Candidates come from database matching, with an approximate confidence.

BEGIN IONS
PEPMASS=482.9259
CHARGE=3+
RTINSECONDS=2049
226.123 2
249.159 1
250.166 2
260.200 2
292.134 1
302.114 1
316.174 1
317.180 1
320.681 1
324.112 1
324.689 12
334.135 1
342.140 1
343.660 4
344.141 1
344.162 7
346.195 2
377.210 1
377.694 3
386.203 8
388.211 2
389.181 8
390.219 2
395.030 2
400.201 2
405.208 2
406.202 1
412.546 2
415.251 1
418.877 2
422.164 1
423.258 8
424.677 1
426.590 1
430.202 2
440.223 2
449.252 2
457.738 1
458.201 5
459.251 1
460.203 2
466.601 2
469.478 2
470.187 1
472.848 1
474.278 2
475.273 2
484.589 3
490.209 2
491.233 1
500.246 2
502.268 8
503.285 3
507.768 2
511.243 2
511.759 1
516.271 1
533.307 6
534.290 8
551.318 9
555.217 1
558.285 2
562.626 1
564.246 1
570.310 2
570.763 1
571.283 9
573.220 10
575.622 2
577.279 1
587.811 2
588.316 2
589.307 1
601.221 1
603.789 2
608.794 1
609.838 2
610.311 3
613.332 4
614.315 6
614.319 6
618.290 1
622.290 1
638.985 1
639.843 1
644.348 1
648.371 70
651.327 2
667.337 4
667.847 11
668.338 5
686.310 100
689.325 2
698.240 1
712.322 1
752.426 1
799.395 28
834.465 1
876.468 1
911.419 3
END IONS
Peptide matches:
* LDRGEDLPQYIK | confident
Elemental formula: C64H103N17O21 | Monoisotopic mass: 1445.7514 Da | Mass error: +3.1 ppm | Bond coverage: 7 of 11 | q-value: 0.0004 | Precursor neutral mass: 1445.756 Da | Order taken from the database: D2-E5, I11-K12
Ion assignments: y2 = 260.200 | y5-NH3++ = 316.174 | y5++ = 324.689 | b6++ = 343.660 | internal-PQY = 389.181 | b7++ = 400.201 | y3 = 423.258 | internal-DRGE = 458.201 | internal-LPQY = 502.268 | y4-H2O = 533.307 | y4-NH3 = 534.290 | y4 = 551.318 | b5 = 571.283 | y5 = 648.371 | y11++ = 667.337 | b6 = 686.310 | b7 = 799.395 | y7 = 876.468

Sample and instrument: Biological source: Phocaeicola dorei CL02T00C15. Conditions of this sample: strain: CL02T00C15; medium: SAB+ broth. Protein cleavage by trypsin. MS instrument: timsTOF Pro.